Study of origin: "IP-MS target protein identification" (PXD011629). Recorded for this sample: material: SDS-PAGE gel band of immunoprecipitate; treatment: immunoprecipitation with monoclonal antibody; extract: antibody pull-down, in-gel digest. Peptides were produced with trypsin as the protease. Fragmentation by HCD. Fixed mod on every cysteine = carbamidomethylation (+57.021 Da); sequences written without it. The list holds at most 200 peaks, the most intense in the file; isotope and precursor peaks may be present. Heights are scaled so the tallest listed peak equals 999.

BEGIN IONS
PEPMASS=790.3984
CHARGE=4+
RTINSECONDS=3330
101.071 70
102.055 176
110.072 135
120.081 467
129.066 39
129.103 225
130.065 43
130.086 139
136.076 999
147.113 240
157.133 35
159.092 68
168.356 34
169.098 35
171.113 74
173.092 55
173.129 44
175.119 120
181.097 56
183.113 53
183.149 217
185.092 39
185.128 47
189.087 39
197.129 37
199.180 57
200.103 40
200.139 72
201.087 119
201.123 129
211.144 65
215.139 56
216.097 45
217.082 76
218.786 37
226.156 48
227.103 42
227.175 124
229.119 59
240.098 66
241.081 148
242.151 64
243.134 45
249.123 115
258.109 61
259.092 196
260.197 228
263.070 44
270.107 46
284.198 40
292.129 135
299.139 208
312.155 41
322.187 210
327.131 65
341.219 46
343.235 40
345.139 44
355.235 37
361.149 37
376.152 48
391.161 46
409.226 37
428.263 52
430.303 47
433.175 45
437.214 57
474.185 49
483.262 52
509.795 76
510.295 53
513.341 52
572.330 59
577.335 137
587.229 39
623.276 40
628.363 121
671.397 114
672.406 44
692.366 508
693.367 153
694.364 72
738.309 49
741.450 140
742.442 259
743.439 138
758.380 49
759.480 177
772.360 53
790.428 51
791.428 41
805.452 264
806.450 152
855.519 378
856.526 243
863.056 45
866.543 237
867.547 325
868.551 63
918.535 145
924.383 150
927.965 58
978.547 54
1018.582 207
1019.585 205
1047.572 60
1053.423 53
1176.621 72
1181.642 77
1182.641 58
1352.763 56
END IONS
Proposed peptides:
  LAHHLVALYYQSEEQAEEELLDM[+15.9949]AVLK, 99%
Matched intensity: 69% | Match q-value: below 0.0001 | Protein: DNA replication licensing factor MCM4 (MCM4, P33991) | Residues: 662-688 | Species: Homo sapiens | Neutral mass: 3157.564 Da | Order taken from the database: L1-A2, H4-L5, Q11-E17, A24-V25
Peak assignments: 101.071 imm. Q, 102.055 imm. E, 110.072 imm. H, 129.103 y1-H2O, 130.086 y1-NH3, 136.076 imm. Y, 147.113 y1, 157.133 a2, 171.113 int. VA, 173.092 int. AE-CO, 185.128 b2, 189.087 int. SE-CO, 199.180 int. LL-CO, 200.103 int. QA, 201.087 int. AE, 201.123 int. LD-CO, 215.139 int. EL-CO, 216.097 int. QS, 217.082 int. SE, 227.175 int. LL, 229.119 int. LD, 240.098 int. EQ-H2O, 241.081 int. EE-H2O, 243.134 int. EL, 258.109 int. EQ, 259.092 int. EE, 260.197 y2, 263.070 int. DM[+15.9949], 284.198 int. LVA, 292.129 int. YQ, 299.139 int. YY-CO, 322.187 b3, 327.131 int. YY, 345.139 int. QSE, 376.152 int. LDM[+15.9949], 428.263 b8++, 430.303 y4, 433.175 int. DM[+15.9949]AV, 474.185 int. QSEE, 509.795 b9++, 510.295 b9++ isotope, 513.341 y5-CH4SO, 572.330 b5, 577.335 y5, 628.363 y6-CH4SO, 671.397 b6, 672.406 b6 isotope, 692.366 y6, 693.367 y6 isotope, 741.450 y7-CH4SO, 742.442 b7, 743.439 b7 isotope, 805.452 y7, 806.450 y7 isotope, 855.519 b8, 856.526 b8 isotope, 918.535 y8, 1018.582 b9, 1019.585 b9 isotope, 1047.572 y9, 1176.621 y10, 1181.642 b10, 1182.641 b10 isotope